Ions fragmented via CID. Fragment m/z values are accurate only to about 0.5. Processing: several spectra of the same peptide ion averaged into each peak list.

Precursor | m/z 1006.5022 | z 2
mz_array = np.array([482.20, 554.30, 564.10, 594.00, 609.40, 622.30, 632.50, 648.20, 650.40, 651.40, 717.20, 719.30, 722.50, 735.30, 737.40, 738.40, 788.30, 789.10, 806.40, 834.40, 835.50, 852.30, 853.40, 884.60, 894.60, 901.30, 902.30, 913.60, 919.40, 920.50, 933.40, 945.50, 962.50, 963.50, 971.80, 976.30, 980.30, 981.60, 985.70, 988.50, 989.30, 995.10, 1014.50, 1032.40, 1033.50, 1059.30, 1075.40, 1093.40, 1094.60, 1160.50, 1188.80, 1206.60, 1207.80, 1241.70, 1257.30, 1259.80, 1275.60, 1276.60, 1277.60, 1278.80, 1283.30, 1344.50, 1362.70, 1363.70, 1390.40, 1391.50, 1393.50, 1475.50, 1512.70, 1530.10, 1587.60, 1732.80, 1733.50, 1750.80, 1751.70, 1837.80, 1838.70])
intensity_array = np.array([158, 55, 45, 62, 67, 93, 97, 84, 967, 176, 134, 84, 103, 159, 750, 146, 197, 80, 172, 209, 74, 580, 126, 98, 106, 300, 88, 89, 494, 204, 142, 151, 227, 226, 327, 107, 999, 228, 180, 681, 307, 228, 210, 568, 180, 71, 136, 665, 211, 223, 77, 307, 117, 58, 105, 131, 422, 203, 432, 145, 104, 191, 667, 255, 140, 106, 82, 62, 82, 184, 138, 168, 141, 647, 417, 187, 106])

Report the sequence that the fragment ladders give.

For the precursor at m/z 1006.5022 in charge state 2+, the neutral mass is 2010.990 Da.

y ladder, starting at 19.018 for water plus a proton, read from the C-terminus:
y? 482.20: +463.18 = residues not identified by this step
y? 650.40: +168.20 = possibly A + P
y? 737.40: +87.00 = S
y? 852.30: +114.90 = D
y? 980.30: +128.00 = K/Q
y? 1093.40: +113.10 = L/I
y? 1206.60: +113.20 = L/I
y? 1277.60: +71.00 = A
Intact peptide (MH+) less the final y ion: 734.40 = residues not identified by this step

In the b series, reading runs from the N-terminus and begins at a proton (1.007):
b? 622.30: +621.29 = residues not identified by this step
b? 735.30: +113.00 = L/I
b? 806.40: +71.10 = A
b? 919.40: +113.00 = L/I
b? 1032.40: +113.00 = L/I
b? 1160.50: +128.10 = K/Q
b? 1275.60: +115.10 = D
b? 1362.70: +87.10 = S
b? 1587.60: +224.90 = possibly K/Q + P
b? 1750.80: +163.20 = Y
b? 1837.80: +87.00 = S
Beyond the last b ion, up to the whole peptide (MH+, less water): 156.19 = R

From b 1587.60, y 482.20 and the neutral mass: 56.80 = G

Result: [621.29 Da]LALL(K/Q)DS[168.20 Da]GYSR, incomplete where a mass is shown. L = Leu or Ile.

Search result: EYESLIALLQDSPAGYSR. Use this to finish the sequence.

- EYESL: calculated 621.265, observed 621.29
- PA: calculated 168.090, observed 168.20
Total: 2010.990 Da calculated, 2010.990 Da from the precursor.

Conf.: 99%
Identified fragments: {"y9": 980.30, "y6": 650.40, "y7": 737.40, "b12": 1362.70, "y10": 1093.40, "b16": 1750.80, "y8": 852.30, "b9": 1032.40, "b8": 919.40, "y12": 1277.60, "b11": 1275.60, "b16+i": 1751.70, "y11": 1206.60, "b8-18": 901.30, "b12+i": 1363.70, "b10": 1160.50, "y10+i": 1094.60, "b9-18": 1014.50, "y8-18": 834.40, "b8+i": 920.50, "b11+i": 1276.60, "b7-18": 788.30, "b12-18": 1344.50, "b17": 1837.80, "b9+i": 1033.50, "y6+i": 651.40, "b7": 806.40, "b16-18": 1732.80, "b6": 735.30, "y4": 482.20, "y7+i": 738.40, "b15": 1587.60, "y10-18": 1075.40, "b6-18": 717.20, "y8+i": 853.40, "b17+i": 1838.70, "b5": 622.30, "b8-18+i": 902.30, "y7-18": 719.30, "b14-18": 1512.70, "y11-18": 1188.80, "y8-18+i": 835.50, "a5": 594.00}